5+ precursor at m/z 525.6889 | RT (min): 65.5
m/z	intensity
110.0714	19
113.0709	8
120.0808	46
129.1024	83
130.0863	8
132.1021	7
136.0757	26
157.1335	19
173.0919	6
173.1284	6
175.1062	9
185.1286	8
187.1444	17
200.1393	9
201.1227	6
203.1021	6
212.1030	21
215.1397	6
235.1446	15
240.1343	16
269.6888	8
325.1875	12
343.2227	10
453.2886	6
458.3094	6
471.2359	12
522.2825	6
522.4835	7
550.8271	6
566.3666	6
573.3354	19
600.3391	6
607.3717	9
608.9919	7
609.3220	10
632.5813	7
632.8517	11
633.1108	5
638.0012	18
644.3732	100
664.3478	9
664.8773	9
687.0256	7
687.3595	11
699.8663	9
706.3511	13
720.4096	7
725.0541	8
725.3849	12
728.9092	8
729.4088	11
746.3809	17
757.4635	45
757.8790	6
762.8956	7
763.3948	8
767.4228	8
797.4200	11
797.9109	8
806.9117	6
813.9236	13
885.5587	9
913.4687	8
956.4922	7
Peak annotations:
- imm. H, 110.0714
- imm. F, 120.0808
- y(1), 132.1021
- int. IA-CO, 157.1335
- int. LS-CO, 173.1284
- int. IA, 185.1286
- int. LS, 201.1227
- b(2), 212.1030
- b(3), 325.1875
- y(4), 458.3094
- b(13)³⁺, 471.2359
- p-NH3⁵⁺, 522.2825
- p-NH3⁵⁺ iso1, 522.4835
- y(10)²⁺, 550.8271
- b(5), 566.3666
- y(5), 573.3354
- y(11)²⁺, 607.3717
- y(17)³⁺, 608.9919
- y(17)³⁺ iso1, 609.3220
- y(18)³⁺, 638.0012
- y(6), 644.3732
- y(12)²⁺, 664.8773
- y(19)³⁺, 687.0256
- y(19)³⁺ iso1, 687.3595
- b(13)²⁺, 706.3511
- y(13)²⁺, 728.9092
- y(13)²⁺ iso1, 729.4088
- y(7), 757.4635
- b(14)²⁺, 762.8956
- b(14)²⁺ iso1, 763.3948
- y(21)³⁺, 767.4228
- y(8), 885.5587
- y(18)²⁺, 956.4922
Top candidate: PNIKIFSGSSHQDLSQKIADRLGL
Confidence in the match: 0.99
Chemical formula: C115H190N34O36
Mass error: -0.0 ppm
Matched intensity: 57%
Residues whose order the peaks leave open: P1-N2, K4-I5, G8-H11, S15-Q16, R21-G23

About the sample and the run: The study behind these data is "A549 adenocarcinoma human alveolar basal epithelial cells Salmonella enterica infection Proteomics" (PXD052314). Organisms in this study: Escherichia coli and Homo sapiens. Experimental condition: strain: A549; material: cells. Protease treatment was omitted before the peptides were measured. The mass spectrometer used was Orbitrap Exploris 480, with HCD as the fragmentation method.